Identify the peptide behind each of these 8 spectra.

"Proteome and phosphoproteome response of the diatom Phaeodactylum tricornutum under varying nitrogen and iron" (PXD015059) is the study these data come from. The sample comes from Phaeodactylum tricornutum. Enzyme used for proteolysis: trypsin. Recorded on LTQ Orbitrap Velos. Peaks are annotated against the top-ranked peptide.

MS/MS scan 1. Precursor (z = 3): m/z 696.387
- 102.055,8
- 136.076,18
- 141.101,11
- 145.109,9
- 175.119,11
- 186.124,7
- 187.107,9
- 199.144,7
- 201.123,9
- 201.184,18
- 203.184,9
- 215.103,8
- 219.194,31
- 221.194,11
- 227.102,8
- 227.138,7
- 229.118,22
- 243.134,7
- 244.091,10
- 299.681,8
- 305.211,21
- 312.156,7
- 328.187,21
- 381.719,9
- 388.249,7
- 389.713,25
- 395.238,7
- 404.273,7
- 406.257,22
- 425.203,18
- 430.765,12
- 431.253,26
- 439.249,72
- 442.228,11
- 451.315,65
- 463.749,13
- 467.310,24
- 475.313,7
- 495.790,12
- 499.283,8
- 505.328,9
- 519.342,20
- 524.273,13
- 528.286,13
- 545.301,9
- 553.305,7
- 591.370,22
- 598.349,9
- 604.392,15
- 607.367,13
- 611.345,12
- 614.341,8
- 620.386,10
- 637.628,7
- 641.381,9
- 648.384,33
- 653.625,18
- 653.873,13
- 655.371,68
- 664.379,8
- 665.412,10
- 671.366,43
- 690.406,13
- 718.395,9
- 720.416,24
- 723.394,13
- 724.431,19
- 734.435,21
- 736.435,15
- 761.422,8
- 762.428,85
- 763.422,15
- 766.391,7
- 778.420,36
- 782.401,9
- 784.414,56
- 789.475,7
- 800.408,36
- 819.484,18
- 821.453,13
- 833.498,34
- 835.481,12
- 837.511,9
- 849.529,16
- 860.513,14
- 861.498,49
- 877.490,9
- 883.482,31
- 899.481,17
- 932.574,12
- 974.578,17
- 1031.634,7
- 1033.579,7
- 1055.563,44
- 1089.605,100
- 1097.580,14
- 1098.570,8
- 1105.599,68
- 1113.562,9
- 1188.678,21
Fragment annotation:
b7+	1089.61
b4+	762.43
y1+	451.32
b5+	861.50
y3+	671.37
y4+	800.41
a5+	833.50
b3+	648.38
b1+	406.26
b8+	1188.68
int(VLD)	328.19
intact tag	305.21
a4+	734.44
b2+	519.34
b6+	974.58
y5+	899.48
int(NVLD)	442.23
a3+	620.39
y4-H2O+	782.40
y7+	1113.56
E immonium	102.06
y2+	614.34
Best candidate: [iTRAQ8plex]-TLENVLDVVEGM[Dioxidation]K[iTRAQ8plex], probability 90%
Modified residues: an iTRAQ 8-plex tag on the N-terminus, dioxidation on M12 and an iTRAQ 8-plex tag on K13
Calculated monoisotopic mass: 2086.1441 Da
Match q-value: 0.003
Observed mass: 2086.139 Da
Stretches of unproven order: none

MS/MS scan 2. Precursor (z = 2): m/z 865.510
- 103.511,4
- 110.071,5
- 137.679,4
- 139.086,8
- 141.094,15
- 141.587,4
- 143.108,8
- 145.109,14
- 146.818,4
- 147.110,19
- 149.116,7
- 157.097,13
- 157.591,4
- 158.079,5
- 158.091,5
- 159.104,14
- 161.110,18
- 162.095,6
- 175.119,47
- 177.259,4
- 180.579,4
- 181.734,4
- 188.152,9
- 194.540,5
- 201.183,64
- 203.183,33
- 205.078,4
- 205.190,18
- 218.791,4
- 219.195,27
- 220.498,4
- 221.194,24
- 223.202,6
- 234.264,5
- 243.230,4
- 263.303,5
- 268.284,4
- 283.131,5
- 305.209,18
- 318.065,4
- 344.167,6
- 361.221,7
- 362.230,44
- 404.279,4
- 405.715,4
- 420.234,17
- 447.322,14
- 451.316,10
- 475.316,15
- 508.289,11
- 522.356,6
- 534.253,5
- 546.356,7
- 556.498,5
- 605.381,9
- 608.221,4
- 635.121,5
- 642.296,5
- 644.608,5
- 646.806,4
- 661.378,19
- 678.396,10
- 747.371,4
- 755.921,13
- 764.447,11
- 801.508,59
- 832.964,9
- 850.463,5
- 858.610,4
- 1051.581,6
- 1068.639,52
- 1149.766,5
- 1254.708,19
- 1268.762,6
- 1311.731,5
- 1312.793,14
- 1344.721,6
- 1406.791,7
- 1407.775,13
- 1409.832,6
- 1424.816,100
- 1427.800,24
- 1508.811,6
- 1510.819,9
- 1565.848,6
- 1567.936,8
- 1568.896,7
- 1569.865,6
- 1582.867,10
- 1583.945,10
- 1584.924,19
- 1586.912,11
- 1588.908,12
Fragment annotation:
y6+	1068.64
y1+	175.12
b1+	362.23
b4+	661.38
y8+	1254.71
b2+	475.32
a2+	447.32
y4+	508.29
y3+	361.22
b3+	546.36
y1-NH3+	158.09
Best candidate: [iTRAQ8plex]-GLADK[iTRAQ8plex]QFSVR via the M+1 peak, probability 99%
Modified residues: an iTRAQ 8-plex tag on the N-terminus and an iTRAQ 8-plex tag on K5
Calculated monoisotopic mass: 1728.0144 Da
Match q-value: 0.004
Observed mass: 1729.005 Da (M+1 peak)
Stretches of unproven order: K5-Q6, S8-V9

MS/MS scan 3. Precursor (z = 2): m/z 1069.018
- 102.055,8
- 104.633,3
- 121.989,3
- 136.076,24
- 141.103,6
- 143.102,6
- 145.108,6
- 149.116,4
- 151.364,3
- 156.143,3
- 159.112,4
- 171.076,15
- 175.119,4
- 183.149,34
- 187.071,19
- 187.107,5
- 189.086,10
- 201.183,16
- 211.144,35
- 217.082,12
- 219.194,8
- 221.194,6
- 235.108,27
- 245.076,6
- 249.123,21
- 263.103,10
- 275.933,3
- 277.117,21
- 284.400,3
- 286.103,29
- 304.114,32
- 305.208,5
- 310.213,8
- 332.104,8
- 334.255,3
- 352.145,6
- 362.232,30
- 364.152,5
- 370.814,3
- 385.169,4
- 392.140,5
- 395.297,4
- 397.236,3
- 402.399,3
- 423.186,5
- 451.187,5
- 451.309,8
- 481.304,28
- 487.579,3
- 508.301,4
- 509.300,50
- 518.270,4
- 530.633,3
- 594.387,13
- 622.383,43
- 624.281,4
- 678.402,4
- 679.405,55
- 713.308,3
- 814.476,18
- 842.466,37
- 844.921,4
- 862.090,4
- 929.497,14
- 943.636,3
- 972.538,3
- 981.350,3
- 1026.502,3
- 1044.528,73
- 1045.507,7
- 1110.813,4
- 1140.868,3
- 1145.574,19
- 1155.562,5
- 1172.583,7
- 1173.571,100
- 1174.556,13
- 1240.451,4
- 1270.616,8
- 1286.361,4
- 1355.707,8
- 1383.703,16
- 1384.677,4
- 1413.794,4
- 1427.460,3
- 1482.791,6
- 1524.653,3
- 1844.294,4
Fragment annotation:
b8+	1173.57
b7+	1044.53
b4+	679.41
b2+	509.30
b3+	622.38
b5+	842.47
int(PL)	211.14
int(PL-CO)	183.15
int(STD)	304.11
b1+	362.23
int(STD-H2O)	286.10
a2+	481.30
int(DF-CO)	235.11
Y immonium	136.08
int(FE)	277.12
int(FE-CO)	249.12
y2-H2O+	187.07
a8+	1145.57
a5+	814.48
b10+	1383.70
int(ST-H2O)	171.08
b6+	929.50
a3+	594.39
int(TD)	217.08
int(ST)	189.09
int(DF)	263.10
E immonium	102.06
a10+	1355.71
int(PLV)	310.21
b9+	1270.62
y3+	352.15
int(DE)	245.08
int(VS)	187.11
b8-H2O+	1155.56
int(DFE)	392.14
int(VS-CO)	159.11
Best candidate: [iTRAQ8plex]-GFLGYSDEPLVSTDFEG, probability 99%
Modified residues: an iTRAQ 8-plex tag on the N-terminus
Calculated monoisotopic mass: 2136.0206 Da
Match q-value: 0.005
Observed mass: 2136.021 Da
Cleavage: one end was not made by the enzyme
Stretches of unproven order: V11-D14, F15-G17

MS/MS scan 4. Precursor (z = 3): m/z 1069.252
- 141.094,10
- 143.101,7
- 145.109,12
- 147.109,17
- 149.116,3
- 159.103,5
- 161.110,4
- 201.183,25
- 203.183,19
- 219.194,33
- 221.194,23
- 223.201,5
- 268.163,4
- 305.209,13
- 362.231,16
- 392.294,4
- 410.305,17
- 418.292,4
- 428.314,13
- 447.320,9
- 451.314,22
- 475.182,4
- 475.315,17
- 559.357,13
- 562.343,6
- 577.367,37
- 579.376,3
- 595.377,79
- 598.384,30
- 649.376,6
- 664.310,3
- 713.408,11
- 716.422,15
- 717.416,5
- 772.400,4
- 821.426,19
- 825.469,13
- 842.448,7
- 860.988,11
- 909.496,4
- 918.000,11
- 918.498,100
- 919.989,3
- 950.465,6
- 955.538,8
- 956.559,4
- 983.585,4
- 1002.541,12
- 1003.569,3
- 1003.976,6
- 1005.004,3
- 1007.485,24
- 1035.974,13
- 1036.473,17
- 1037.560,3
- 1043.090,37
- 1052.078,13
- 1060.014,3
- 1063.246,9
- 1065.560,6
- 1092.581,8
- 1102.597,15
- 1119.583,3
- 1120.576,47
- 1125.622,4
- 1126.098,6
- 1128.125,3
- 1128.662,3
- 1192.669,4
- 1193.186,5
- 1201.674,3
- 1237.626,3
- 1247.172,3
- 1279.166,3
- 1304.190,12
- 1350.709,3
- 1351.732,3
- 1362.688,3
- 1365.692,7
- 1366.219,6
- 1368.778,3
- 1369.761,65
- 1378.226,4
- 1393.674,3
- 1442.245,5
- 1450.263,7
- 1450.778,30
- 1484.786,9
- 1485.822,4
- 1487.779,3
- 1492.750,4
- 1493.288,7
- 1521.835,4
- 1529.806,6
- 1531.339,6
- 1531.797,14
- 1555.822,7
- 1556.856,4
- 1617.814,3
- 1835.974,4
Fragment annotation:
b13++	918.50
y9+	1369.76
b9+	1120.58
y13++	1043.09
y2+	598.38
b8+	1007.49
y1+	451.31
b6+	821.43
b2+	475.32
b1+	362.23
int(PK[iTRAQ8plex]AD)	716.42
y6+	1102.60
b11++	825.47
b16++	1052.08
intact tag	305.21
b20++	1304.19
b15++	1002.54
y3+	713.41
b12++	860.99
prec-NH3+++	1063.25
y10+	1484.79
a2+	447.32
a9+	1092.58
y5+	955.54
y4+	842.45
y20++	1365.69
y11+	1555.82
b7+	950.47
b3+	562.34
b4+	649.38
b17++	1125.62
b13+	1835.97
y16++	1192.67
int(GIP)	268.16
b13-H2O++	909.50
y9-H2O+	1351.73
y7+	1201.67
y15++	1128.13
Best candidate: [iTRAQ8plex]-GISSGDEGIPK[iTRAQ8plex]ADPAVFLEDFK[iTRAQ8plex] via the M+1 peak, probability 99%
Modified residues: an iTRAQ 8-plex tag on the N-terminus, an iTRAQ 8-plex tag on K11 and an iTRAQ 8-plex tag on K22
Calculated monoisotopic mass: 3203.7482 Da
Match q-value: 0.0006
Observed mass: 3204.734 Da (M+1 peak)
Stretches of unproven order: G5-D6, P10-K11, P14-A15

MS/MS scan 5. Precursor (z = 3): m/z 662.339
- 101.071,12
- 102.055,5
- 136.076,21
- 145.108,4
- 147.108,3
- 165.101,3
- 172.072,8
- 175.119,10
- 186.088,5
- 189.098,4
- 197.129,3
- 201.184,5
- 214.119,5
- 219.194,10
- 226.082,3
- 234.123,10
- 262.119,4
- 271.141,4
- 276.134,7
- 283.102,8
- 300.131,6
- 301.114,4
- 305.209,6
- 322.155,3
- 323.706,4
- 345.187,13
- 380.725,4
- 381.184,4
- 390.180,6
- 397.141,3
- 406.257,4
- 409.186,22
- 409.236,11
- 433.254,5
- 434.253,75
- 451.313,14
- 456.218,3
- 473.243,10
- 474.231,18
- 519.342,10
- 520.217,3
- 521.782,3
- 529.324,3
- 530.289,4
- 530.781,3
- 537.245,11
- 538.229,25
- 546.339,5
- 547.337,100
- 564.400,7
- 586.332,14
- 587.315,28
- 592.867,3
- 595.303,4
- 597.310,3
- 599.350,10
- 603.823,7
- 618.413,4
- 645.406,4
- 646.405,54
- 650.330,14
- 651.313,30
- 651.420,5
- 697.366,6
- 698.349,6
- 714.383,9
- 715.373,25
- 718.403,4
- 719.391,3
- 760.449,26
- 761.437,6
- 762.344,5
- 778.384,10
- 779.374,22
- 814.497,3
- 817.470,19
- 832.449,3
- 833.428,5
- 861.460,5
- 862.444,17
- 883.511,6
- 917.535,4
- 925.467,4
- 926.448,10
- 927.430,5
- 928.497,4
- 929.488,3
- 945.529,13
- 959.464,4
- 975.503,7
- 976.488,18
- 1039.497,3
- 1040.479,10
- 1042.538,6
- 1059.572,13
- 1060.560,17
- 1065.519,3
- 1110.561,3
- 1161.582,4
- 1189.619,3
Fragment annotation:
b2+	547.34
b1+	434.25
b3+	646.41
y5+	651.31
y5-CH4SO+	587.32
b4+	760.45
y6-CH4SO+	715.37
y4+	538.23
y6+	779.37
y3+	409.19
b5+	817.47
y8-CH4SO+	976.49
y4-CH4SO+	474.23
y7-CH4SO+	862.44
b7+	1059.57
b6+	945.53
y3-CH4SO+	345.19
Q immonium	101.07
a2+	519.34
y8+	1040.48
int(NF-CO)	234.12
y1+	175.12
y7+	926.45
int(NG)	172.07
int(FQ)	276.13
b7-NH3+	1042.54
int(NGQ)	300.13
y6-NH3+	762.34
E immonium	102.06
int(GQ)	186.09
int(VN)	214.12
a1+	406.26
int(VNG)	271.14
a3+	618.41
a6+	917.54
int(NF)	262.12
y6-H2O++	381.18
b6-NH3+	928.50
y2+	322.16
y4-H2O+	520.22
b8-NH3+	1189.62
b2-H2O+	529.32
Best candidate: [iTRAQ8plex]-EIVNGQNFQIQ[Deamidated]SM[Oxidation]R, probability 85%; else [iTRAQ8plex]-EIVNGQNFQ[Deamidated]IQSM[Oxidation]R, probability 10%
The fragments leave the site open.
Modified residues: an iTRAQ 8-plex tag on the N-terminus, deamidation on Q11 and oxidation on M13
Calculated monoisotopic mass: 1983.9991 Da
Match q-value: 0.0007
Observed mass: 1983.995 Da
Stretches of unproven order: none

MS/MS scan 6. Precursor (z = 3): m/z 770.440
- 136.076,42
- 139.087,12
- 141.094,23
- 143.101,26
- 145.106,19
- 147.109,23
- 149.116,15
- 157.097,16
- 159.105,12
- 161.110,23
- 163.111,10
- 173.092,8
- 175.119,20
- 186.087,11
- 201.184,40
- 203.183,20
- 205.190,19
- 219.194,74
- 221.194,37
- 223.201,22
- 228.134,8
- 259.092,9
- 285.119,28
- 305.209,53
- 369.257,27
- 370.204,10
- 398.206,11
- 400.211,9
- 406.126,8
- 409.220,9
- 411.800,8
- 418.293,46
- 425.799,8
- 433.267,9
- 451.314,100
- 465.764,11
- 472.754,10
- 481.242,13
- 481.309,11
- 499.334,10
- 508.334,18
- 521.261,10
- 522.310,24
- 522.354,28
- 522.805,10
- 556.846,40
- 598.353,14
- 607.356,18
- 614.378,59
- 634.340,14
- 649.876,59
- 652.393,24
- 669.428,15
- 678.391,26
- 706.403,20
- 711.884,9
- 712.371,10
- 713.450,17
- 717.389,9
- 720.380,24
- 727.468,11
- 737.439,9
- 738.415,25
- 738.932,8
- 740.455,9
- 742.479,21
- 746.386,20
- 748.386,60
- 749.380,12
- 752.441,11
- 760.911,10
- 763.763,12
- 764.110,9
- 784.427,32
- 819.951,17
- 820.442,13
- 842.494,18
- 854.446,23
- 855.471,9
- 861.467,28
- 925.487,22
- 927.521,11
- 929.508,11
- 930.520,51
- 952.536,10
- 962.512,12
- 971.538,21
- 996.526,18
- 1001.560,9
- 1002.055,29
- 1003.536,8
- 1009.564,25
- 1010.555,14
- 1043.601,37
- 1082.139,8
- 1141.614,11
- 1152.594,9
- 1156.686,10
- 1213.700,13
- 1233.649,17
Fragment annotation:
y1+	451.31
b6++	649.88
intact tag	305.21
b4++	556.85
b9++	784.43
y2+	522.35
b1++	369.26
b7++	678.39
y7+	1009.56
y3-NH3+	652.39
b10++	819.95
y3+	669.43
prec-H2O+++	763.76
y6+	952.54
b3++	499.33
y5+	855.47
y4+	740.46
b2++	425.80
Best candidate: [iTRAQ8plex]-K[iTRAQ8plex]IFDADGPDAFAK[iTRAQ8plex] via the M+2 peak, probability 99%
Modified residues: an iTRAQ 8-plex tag on the N-terminus, an iTRAQ 8-plex tag on K1 and an iTRAQ 8-plex tag on K13
Calculated monoisotopic mass: 2306.3039 Da
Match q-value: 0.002
Observed mass: 2308.298 Da (M+2 peak)
Stretches of unproven order: A5-D6

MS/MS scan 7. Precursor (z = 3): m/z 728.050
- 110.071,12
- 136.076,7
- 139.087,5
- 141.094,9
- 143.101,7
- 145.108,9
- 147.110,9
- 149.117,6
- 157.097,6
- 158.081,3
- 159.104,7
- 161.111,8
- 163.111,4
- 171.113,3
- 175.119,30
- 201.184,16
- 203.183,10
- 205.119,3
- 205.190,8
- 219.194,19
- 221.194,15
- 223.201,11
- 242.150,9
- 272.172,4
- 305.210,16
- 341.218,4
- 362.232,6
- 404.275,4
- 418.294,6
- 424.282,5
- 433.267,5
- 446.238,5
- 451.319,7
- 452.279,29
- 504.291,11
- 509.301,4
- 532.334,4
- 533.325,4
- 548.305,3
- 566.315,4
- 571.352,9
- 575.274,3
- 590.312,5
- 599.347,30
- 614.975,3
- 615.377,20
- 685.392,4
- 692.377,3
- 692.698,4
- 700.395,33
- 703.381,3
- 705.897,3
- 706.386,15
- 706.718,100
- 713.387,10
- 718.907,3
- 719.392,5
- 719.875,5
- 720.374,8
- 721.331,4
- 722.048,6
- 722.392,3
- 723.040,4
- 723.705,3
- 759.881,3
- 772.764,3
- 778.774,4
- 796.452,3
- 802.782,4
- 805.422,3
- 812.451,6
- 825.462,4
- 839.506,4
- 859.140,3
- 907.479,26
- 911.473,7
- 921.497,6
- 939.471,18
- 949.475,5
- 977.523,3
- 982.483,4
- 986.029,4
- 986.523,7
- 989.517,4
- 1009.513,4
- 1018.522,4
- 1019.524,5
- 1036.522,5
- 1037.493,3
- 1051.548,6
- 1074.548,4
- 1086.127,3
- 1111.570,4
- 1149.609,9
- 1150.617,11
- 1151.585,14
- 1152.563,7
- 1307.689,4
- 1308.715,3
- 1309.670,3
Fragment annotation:
prec-CH4SO+++	706.72
y1+	175.12
intact tag	305.21
y6++	504.29
b4+	713.39
b1+	362.23
prec-H2O+++	722.05
b5+	812.45
y4+	446.24
b3+	566.32
a4+	685.39
b2+	509.30
b8-CH4SO+	1111.57
y5+	575.27
b3-H2O+	548.31
Best candidate: [iTRAQ8plex]-GFGFVTM[Oxidation]DK[iTRAQ8plex]EAAQ[Deamidated]R, probability 85%
Modified residues: an iTRAQ 8-plex tag on the N-terminus, oxidation on M7, an iTRAQ 8-plex tag on K9 and deamidation on Q13
Calculated monoisotopic mass: 2181.1350 Da
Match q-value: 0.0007
Observed mass: 2181.128 Da
Stretches of unproven order: T6-D8, A11-Q13

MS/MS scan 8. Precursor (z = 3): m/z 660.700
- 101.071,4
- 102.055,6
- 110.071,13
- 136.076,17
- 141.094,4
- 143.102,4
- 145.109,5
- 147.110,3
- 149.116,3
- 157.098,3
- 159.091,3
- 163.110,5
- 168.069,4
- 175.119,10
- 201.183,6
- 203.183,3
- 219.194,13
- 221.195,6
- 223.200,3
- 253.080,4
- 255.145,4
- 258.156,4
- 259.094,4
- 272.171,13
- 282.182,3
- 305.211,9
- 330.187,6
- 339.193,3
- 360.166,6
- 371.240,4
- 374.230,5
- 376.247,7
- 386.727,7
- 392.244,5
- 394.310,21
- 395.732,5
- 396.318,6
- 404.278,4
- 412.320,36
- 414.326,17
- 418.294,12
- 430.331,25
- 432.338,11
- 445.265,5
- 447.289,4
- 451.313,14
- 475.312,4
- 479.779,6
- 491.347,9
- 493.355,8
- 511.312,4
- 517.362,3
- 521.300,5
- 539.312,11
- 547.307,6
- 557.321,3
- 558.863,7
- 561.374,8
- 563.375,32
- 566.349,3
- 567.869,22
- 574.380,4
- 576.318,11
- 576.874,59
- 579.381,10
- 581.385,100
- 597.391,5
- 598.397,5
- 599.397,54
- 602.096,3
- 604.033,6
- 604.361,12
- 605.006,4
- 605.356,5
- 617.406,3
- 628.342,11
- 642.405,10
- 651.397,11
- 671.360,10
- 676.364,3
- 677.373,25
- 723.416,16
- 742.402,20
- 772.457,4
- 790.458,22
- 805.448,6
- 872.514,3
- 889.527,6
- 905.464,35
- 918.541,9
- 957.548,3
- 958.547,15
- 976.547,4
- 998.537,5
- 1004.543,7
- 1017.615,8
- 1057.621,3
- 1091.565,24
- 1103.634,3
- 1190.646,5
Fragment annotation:
y7+	905.46
b4+	677.37
y9+	1091.57
b5+	790.46
y6+	742.40
Y immonium	136.08
b7-H2O+	958.55
y2+	272.17
y4-H2O+	539.31
b3+	576.32
y5+	671.36
y1+	175.12
intact tag	305.21
b1+	376.25
y8+	1004.54
b6+	889.53
y10+	1190.65
b2+	447.29
b7+	976.55
y3+	371.24
y2-NH3+	255.15
b5-H2O+	772.46
W immonium	159.09
b6-NH3+	872.51
b8-H2O+	1057.62
y4+	557.32
Best candidate: [iTRAQ8plex]-AAQ[Deamidated]TLVSVYANWVPR, probability 98%
Modified residues: an iTRAQ 8-plex tag on the N-terminus and deamidation on Q3
Calculated monoisotopic mass: 1979.0783 Da
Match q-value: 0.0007
Observed mass: 1979.078 Da
Stretches of unproven order: none